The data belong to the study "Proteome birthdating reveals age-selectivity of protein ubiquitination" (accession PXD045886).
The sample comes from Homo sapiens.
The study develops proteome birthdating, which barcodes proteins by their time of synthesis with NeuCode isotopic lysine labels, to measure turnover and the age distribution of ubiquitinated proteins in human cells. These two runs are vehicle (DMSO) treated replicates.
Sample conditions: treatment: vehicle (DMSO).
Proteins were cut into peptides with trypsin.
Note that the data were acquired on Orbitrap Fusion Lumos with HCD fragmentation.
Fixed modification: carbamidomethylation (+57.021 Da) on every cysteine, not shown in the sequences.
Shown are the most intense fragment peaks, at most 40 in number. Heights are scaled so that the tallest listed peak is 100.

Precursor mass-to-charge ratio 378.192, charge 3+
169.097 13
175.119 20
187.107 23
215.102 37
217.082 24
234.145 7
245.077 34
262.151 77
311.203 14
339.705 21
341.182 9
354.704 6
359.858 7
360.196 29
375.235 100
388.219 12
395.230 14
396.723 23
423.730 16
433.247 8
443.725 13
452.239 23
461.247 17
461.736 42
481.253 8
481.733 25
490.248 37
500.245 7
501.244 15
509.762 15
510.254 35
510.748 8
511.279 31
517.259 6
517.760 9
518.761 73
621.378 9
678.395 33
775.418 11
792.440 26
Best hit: no peptide assigned
Precursor neutral mass: 1131.554 Da